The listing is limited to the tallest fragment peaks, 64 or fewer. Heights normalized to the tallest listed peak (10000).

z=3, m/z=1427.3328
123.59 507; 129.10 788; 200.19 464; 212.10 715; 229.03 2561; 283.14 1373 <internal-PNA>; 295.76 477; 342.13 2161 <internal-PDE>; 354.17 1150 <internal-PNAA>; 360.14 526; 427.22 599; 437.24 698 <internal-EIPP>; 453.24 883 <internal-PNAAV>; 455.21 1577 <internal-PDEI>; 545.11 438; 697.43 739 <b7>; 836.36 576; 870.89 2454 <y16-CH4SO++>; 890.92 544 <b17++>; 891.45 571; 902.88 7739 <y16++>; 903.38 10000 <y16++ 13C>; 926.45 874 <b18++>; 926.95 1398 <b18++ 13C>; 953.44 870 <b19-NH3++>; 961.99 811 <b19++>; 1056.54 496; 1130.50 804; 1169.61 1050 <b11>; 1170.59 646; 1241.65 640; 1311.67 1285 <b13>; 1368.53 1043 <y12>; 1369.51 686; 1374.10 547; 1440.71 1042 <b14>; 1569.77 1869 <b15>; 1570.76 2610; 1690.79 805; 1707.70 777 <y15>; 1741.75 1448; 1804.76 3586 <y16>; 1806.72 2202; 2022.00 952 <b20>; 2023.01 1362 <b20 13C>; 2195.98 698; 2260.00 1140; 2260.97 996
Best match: KLGLGIDEDEVAAEEPNAAVPDEIPPLEGDEDASRM[+15.9949]EEVD
Estimated confidence: 90%
PTMs: oxidation on M36 | Formula: C179H283N45O74S | Calculated mass: 4278.9486 Da | Explained intensity: 68% | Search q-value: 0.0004 | Order not shown by the fragments: K1-D7, E8-V11, P16-N17, P21-I24, P26-E28, G29-D40

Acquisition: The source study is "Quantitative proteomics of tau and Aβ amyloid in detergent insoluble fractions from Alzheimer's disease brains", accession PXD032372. The biological material was derived from Homo sapiens. Sarkosyl-insoluble pellets from frontal cortex of Alzheimer's disease brains were analysed by quantitative proteomics to measure amyloid-beta and tau peptides and their modifications. All runs are from AD brains; there is no control group. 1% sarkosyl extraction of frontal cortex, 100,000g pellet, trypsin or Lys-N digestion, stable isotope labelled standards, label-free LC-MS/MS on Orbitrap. Experimental condition: material: frontal cortex; clinical group: Alzheimer's disease. Proteins were cut into peptides with Lys-N. The instrument in this experiment was Orbitrap Eclipse; ions were fragmented by HCD.